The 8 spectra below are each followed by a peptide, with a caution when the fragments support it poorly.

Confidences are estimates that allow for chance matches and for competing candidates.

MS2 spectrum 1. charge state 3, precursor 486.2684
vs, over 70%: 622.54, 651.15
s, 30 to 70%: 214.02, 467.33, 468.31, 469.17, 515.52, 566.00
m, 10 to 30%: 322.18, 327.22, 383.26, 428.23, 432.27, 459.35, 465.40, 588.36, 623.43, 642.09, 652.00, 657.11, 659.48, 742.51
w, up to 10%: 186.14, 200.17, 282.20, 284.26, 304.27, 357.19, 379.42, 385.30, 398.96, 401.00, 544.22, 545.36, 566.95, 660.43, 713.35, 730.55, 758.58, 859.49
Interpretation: (cam)-VGLTGLTVAEHFR [85%]
PTMs: carbamidomethylation on the N-terminus | Elemental formula: C65H105N19O19 | Calculated monoisotopic mass: 1455.7834 Da | Share of listed intensity explained: 63% | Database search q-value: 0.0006 | Precursor neutral mass: 1455.783 Da | Stretches of unproven order: G5-L6, F12-R13
Peaks accounted for: {"651.15": "y_12(2+)", "622.54": "y_11(2+)", "566.00": "y_10(2+)", "467.33": "b_5-18", "214.02": "b_2", "515.52": "y_9(2+)", "428.23": "b_4", "327.22": "b_3", "659.48": "y_5", "642.09": "b_12(2+) or y_12-18(2+)", "588.36": "y_4", "322.18": "y_2", "459.35": "y_3", "859.49": "y_7", "186.14": "a_2", "758.58": "y_6", "304.27": "y_2-18"}

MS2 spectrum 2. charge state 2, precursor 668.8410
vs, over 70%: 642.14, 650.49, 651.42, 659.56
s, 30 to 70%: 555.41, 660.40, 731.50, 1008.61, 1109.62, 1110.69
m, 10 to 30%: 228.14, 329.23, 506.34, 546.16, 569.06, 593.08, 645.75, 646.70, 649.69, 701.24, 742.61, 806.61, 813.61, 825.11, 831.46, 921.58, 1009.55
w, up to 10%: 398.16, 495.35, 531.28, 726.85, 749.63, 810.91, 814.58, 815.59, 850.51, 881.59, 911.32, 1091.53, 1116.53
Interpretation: NLTSN(deam)GVGSPVYK [99%]
PTMs: deamidation on N5 | Elemental formula: C58H93N15O21 | Calculated monoisotopic mass: 1335.6670 Da | Share of listed intensity explained: 51% | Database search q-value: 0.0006 | Precursor neutral mass: 1335.667 Da | Stretches of unproven order: N1-L2, G8-S9, P10-K13
Peaks accounted for: {"659.56": "prec-18(2+)", "650.49": "y_6", "1008.61": "y_10", "1109.62": "y_11", "555.41": "y_11(2+)", "1110.69": "y_11 M+1", "921.58": "y_9", "506.34": "y_4", "228.14": "b_2", "806.61": "y_8", "329.23": "b_3", "831.46": "b_9", "1091.53": "y_11-18", "531.28": "b_5", "749.63": "y_7", "495.35": "y_10-18(2+)"}

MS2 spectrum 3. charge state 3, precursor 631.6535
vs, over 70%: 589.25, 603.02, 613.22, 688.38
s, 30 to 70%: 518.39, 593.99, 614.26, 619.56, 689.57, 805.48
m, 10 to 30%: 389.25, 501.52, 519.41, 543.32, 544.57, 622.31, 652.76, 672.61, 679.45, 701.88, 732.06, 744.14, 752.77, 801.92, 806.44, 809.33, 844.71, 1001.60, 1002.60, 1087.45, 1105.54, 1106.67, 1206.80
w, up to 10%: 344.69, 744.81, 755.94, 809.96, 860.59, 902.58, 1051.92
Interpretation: GFSIDDAVGQDVVAELTR isolated at M+1 [99%]
PTMs: none | Elemental formula: C81H130N22O30 | Calculated monoisotopic mass: 1890.9323 Da | Share of listed intensity explained: 57% | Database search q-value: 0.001 | Precursor neutral mass: 1891.939 Da (M+1 peak) | Stretches of unproven order: G1-F2, S3-I4, D5-A7, G9-Q10, T17-R18
Peaks accounted for: {"589.25": "y_5", "688.38": "y_6", "603.02": "b_12(2+)", "518.39": "y_4", "689.57": "y_6 M+1", "805.48": "b_8", "593.99": "y_11(2+)", "652.76": "b_13(2+)", "844.71": "y_16(2+)", "544.57": "y_10(2+) or b_11-18(2+)", "809.33": "b_16(2+)", "389.25": "y_3", "1087.45": "y_10 or b_11-18", "1105.54": "b_11", "519.41": "y_4 M+1", "752.77": "b_15(2+)", "806.44": "b_8 M+1", "744.81": "y_14(2+)", "902.58": "y_8"}

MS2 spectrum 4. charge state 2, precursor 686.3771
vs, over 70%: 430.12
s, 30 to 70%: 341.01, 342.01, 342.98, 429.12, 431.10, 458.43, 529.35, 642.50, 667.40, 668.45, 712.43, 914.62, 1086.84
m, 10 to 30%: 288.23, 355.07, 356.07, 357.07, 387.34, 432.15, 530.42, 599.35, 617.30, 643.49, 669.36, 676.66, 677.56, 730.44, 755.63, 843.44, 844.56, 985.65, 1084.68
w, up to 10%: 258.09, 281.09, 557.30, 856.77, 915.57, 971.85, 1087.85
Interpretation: D(cam)LDDTLIAAVIR [35%]; else (cam)-DLDDTLIAAVIR [25%]; else DLD(cam)DTLIAAVIR [10%]
Precursor neutral mass: 1370.740 Da
Peaks accounted for (top candidate): {"429.12": "y_8(2+)", "642.50": "y_6", "529.35": "y_5", "458.43": "y_4", "1086.84": "y_10", "712.43": "b_6-18", "914.62": "b_8", "843.44": "b_7", "985.65": "b_9", "387.34": "y_3", "730.44": "b_6", "617.30": "b_5", "643.49": "y_6 M+1", "755.63": "y_7", "844.56": "b_7 M+1", "288.23": "y_2", "599.35": "b_5-18", "1084.68": "b_10", "530.42": "y_5 M+1", "915.57": "b_8 M+1", "856.77": "y_8", "1087.85": "y_10 M+1"}

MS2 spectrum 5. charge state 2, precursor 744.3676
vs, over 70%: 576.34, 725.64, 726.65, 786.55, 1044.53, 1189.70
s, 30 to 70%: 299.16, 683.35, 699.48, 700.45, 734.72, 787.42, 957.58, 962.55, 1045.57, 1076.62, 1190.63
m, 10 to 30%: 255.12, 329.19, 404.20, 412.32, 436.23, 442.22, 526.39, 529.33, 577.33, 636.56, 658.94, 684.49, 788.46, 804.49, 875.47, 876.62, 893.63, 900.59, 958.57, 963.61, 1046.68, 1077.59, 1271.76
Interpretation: (cam)-LQLNSADLGDEGAK [75%]
Precursor neutral mass: 1486.721 Da
Peaks accounted for: {"576.34": "y_6", "1189.70": "y_12", "1076.62": "y_11", "1190.63": "y_12 M+1", "299.16": "b_2", "962.55": "y_10", "684.49": "b_6", "875.47": "y_9", "804.49": "y_8", "1077.59": "y_11 M+1", "577.33": "y_6 M+1", "404.20": "y_4", "526.39": "b_4", "412.32": "b_3", "963.61": "y_10 M+1"}

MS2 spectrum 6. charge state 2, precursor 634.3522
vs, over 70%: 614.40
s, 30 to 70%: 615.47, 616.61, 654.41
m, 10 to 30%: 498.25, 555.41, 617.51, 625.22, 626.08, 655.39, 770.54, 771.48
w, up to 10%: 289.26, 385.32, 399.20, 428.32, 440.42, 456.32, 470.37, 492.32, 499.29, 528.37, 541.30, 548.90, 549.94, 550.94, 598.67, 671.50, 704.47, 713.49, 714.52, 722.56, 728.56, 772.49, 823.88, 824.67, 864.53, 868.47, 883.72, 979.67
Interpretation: unassigned
Precursor neutral mass: 1266.690 Da

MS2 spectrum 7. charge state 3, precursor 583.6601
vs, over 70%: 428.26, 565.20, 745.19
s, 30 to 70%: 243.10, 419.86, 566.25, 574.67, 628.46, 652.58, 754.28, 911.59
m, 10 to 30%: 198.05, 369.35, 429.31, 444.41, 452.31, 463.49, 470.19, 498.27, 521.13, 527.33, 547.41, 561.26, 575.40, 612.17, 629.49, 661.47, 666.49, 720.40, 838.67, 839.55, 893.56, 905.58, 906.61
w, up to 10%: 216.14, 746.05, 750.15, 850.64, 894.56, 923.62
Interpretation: (cam)-GQPVLNTGSPITVPVGR [30%]
Precursor neutral mass: 1747.958 Da
Peaks accounted for: {"428.26": "y_4", "419.86": "y_8(2+)", "243.10": "b_2", "628.46": "y_6", "652.58": "b_13-18(2+)", "754.28": "y_15(2+)", "911.59": "b_9", "527.33": "y_5", "838.67": "y_8", "612.17": "b_12(2+)", "561.26": "b_11(2+)", "429.31": "y_4 M+1", "666.49": "b_6", "839.55": "y_8 M+1", "661.47": "b_13(2+)", "629.49": "y_6 M+1", "463.49": "y_9(2+)"}

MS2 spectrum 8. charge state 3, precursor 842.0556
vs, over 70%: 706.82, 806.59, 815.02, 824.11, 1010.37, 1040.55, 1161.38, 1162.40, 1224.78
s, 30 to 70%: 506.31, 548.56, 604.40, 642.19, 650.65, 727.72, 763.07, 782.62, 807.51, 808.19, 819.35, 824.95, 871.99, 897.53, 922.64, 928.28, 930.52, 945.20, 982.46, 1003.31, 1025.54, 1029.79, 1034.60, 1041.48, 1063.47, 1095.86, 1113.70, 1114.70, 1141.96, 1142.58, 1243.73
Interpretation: unassigned
Precursor neutral mass: 2523.145 Da

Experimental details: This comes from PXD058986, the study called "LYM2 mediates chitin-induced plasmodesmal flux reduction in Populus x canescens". Sampled organism(s): Populus tremula x Populus alba. The proteins had been digested by trypsin. Data acquired on LTQ Orbitrap Velos. Low-resolution MS/MS; allow 0.5 m/z on fragment masses.